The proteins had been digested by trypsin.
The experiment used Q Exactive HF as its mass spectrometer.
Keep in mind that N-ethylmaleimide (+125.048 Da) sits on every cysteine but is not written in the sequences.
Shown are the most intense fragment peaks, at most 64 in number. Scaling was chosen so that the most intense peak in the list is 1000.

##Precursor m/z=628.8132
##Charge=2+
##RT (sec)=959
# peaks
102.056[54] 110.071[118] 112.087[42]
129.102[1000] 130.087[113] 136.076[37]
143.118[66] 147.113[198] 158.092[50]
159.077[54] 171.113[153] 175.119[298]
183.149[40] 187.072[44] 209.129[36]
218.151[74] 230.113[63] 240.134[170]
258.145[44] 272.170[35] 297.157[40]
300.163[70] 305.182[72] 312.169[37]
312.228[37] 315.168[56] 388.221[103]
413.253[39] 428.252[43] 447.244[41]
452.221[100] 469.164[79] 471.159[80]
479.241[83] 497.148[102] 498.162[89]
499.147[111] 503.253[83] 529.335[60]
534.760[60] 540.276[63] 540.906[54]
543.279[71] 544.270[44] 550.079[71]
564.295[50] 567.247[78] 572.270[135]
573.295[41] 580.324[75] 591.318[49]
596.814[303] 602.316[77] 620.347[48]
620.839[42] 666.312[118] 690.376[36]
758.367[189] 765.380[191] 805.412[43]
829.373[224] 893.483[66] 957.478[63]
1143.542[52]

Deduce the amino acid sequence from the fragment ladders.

The precursor sits at m/z 628.8132 with charge 2+, so the neutral mass is 1255.612 Da.

y series, read from the C-terminus, beginning at water plus a proton (19.018):
y1 147.113: +128.095 = K
y2 218.151: +71.038 = A
y3 305.182: +87.031 = S
y4 452.221: +147.039 = M(+15.99)
y5 567.247: +115.026 = D
y6 666.312: +99.065 = V
y7 829.373: +163.061 = Y
y8 957.478: +128.105 = K
y(n) 1143.542: +186.064 = a gap that may be W, or A + D, or E + G (this step gives no order)
Remaining mass between the last y ion and MH+: 113.08 = L/I

b ions in order from the N-terminus, measured from a proton (1.007):
b2 171.113: +170.106 = a gap that may be A + V, or G + L/I (this step gives no order)
b4 428.252: +257.139 = a gap that may be E + K, or R + T (this step gives no order)
b5 591.318: +163.066 = Y
b6 690.376: +99.058 = V
b7 805.412: +115.036 = D

Joining the ladders at b 171.113 and y 1143.542: 57.03 = G
Joining the ladders at b 171.113 and y 957.478: 129.04 = E

With a calculated mass of 1255.612 Da, IGEKYVDM(ox)SAK is the matched peptide. Caveat: nothing in these steps tells L from I.

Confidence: 99%
Annotated peaks:
- Imm-E, 102.056
- y1-H2O, 129.102
- y1-NH3, 130.087
- Imm-Y, 136.076
- a2, 143.118
- y1, 147.113
- b2, 171.113
- y2, 218.151
- int. GEK-H2O, 297.157
- y3, 305.182
- int. GEK, 315.168
- y4-CH4SO, 388.221
- b4, 428.252
- y8-CH4SO^2, 447.244
- y4, 452.221
- y8^2, 479.241
- y9-H2O^2, 534.760
- y10-CH4SO^2, 540.276
- y5, 567.247
- y10^2, 572.270
- b5-H2O, 573.295
- b5, 591.318
- parent-CH4SO^2, 596.814
- y6-CH4SO, 602.316
- y6, 666.312
- b6, 690.376
- y7-CH4SO, 765.380
- b7, 805.412
- y7, 829.373
- y8, 957.478
- y10, 1143.542